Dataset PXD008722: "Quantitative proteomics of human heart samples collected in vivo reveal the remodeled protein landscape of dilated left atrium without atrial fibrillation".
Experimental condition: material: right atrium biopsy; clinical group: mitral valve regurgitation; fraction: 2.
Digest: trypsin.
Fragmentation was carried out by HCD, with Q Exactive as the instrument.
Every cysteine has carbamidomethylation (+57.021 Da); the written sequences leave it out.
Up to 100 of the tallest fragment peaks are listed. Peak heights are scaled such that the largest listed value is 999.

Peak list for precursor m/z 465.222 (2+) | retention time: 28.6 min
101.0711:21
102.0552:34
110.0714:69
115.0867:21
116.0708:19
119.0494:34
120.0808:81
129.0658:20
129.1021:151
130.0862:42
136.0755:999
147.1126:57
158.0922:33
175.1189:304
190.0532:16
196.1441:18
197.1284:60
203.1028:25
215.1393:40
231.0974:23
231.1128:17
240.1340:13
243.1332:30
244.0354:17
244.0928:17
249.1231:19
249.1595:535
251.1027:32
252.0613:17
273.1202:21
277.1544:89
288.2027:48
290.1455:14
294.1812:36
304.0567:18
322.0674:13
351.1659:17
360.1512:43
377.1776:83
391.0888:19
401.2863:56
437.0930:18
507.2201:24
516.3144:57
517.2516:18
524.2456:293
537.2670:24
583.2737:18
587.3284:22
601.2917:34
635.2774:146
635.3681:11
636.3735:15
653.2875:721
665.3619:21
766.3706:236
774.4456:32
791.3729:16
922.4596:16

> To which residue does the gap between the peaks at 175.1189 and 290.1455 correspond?
The spacing comes out at 115.0266. That corresponds to aspartate (D), residue mass 115.0269.

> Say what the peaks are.
mz,ion
175.1189,y1+ +R
290.1455,y2+ +D
377.1776,y3+ +S
524.2456,y4+ +F
653.2875,y5+ +E
766.3706,y6+ +L
277.1544,b2+ +YL
158.0922,y1-NH3+
273.1202,y2-NH3+
360.1512,y3-NH3+
507.2201,y4-NH3+
635.2774,y5-H2O+
249.1595,a2+
215.1393,internal LE-CO
243.1332,internal LE
102.0552,imm(E)
120.0808,imm(F)
136.0755,imm(Y)

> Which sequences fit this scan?
YLEFSDR
Reliability: 99%

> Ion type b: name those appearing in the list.
b2.

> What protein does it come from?
Microtubule-actin cross-linking factor 1, isoforms 1/2/3/4/5 (MACF1, Q9UPN3), residues 3206 to 3212.